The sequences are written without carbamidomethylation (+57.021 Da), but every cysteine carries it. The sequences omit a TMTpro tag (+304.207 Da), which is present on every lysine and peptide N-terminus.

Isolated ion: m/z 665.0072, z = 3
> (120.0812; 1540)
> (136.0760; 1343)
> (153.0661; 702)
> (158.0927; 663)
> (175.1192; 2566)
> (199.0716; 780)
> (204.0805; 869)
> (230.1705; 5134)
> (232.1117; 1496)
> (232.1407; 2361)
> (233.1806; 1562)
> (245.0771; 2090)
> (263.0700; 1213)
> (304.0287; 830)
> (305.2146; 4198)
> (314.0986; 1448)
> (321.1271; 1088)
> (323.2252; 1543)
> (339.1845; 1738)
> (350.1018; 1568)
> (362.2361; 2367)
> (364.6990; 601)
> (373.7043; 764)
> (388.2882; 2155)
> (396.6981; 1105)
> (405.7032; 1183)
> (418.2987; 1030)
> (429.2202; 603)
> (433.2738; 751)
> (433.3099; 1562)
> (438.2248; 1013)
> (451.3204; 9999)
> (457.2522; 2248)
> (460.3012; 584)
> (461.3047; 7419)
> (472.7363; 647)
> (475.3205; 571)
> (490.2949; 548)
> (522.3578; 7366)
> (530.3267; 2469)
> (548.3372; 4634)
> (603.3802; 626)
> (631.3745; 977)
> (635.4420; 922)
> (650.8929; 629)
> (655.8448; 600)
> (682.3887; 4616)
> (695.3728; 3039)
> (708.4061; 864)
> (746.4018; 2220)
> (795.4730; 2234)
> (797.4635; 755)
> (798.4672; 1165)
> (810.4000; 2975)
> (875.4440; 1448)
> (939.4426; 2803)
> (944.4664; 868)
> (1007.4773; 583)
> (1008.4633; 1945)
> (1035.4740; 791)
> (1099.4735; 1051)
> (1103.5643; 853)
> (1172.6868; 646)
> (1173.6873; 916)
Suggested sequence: GVSM(ox)DECVLCAK (99%)
Modified residues: oxidation on M4
Molecular formula: C70[13C]14H143N17[15N]4O27S3
Calculated monoisotopic mass: 1991.9976 Da
Error: +1.1 ppm
Intensity explained: 57%
Bonds covered: 11 of 11
Protein match: Formimidoyltransferase-cyclodeaminase (Ftcd, O88618)
Residues: 98-109
Neutral mass: 1992.000 Da
What each peak is: 245.0771 = DE internal, 263.0700 = M(ox)D internal, 305.2146 = cleaved tag, 350.1018 = SM(ox)D internal, 362.2361 = b1, 433.3099 = a2, 451.3204 = y1, 461.3047 = b2, 522.3578 = y2, 530.3267 = b3-H2O, 548.3372 = b3, 631.3745 = b4-CH4SO, 682.3887 = y3, 695.3728 = b4, 746.4018 = b5-CH4SO, 795.4730 = y4, 810.4000 = b5, 875.4440 = b6-CH4SO, 939.4426 = b6, 1035.4740 = b7-CH4SO, 1099.4735 = b7

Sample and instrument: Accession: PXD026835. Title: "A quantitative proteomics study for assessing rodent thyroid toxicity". The biological material was derived from Rattus norvegicus. Conditions of this sample: strain: Wistar (RjHan:WI), male; material: liver; fraction: 1. The sample was digested using trypsin. Run on Q Exactive HF, fragmented with HCD.